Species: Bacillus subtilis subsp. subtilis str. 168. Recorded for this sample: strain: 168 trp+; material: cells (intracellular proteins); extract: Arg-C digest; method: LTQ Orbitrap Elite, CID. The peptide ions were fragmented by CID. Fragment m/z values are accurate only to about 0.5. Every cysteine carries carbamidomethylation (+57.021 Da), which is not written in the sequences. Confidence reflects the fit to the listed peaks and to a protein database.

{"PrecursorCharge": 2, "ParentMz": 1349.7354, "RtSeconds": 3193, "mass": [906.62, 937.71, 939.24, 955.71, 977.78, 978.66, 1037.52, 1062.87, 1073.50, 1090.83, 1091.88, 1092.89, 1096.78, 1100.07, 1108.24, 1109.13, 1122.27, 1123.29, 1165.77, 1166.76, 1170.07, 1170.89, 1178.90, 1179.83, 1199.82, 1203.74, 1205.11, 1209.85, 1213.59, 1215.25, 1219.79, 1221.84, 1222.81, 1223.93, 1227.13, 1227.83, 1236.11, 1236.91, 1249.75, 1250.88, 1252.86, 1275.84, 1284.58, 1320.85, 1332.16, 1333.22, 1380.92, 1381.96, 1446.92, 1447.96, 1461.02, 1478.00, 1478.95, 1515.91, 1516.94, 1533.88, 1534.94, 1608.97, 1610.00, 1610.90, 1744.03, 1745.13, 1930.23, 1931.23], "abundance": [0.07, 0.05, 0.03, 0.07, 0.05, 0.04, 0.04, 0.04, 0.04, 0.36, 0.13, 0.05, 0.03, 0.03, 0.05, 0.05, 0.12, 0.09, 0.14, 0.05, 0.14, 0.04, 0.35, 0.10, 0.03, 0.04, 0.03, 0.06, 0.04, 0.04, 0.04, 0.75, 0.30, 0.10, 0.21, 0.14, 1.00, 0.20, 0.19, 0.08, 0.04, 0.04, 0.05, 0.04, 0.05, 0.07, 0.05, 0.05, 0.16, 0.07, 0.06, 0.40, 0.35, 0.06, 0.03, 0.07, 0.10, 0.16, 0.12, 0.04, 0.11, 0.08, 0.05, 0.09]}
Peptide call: KLEELGVHAIMPGASPIGSGQGILNPL
Assignment confidence: high, 99%
Modified residues: none
Calculated mass: 2697.4524 Da
Precursor error: +1.4 ppm
Backbone bonds with an ion: 12 of 26
Source protein: Thiazole synthase (thiG, O31618)
Position in protein: 142-168
Taxon: Bacillus subtilis
Cleavage: one end was not made by the enzyme
Residues the ladder does not order: K1-V7, G13-A14, P16-I17, G18-I23, P26-L27
Marked peaks: b8+ at 906.62 | y10-H2O+ at 937.71 | y10+ at 955.71 | b9+ at 977.78 | b9+ isotope at 978.66 | a10+ at 1062.87 | b10+ at 1090.83 | b10+ isotope at 1091.88 | b23++ at 1122.27 | y12+ at 1165.77 | y12+ isotope at 1166.76 | b24++ at 1178.90 | b11-H2O+ at 1203.74 | b11+ at 1221.84 | b11+ isotope at 1222.81 | b25++ at 1236.11 | y13+ at 1252.86 | y15+ at 1380.92 | y15+ isotope at 1381.96 | b14+ at 1446.92 | b14+ isotope at 1447.96 | y16+ at 1478.00 | y16+ isotope at 1478.95 | b15-H2O+ at 1515.91 | b15+ at 1533.88 | y17+ at 1608.97 | y17+ isotope at 1610.00 | b17+ at 1744.03 | b17+ isotope at 1745.13 | y20+ at 1930.23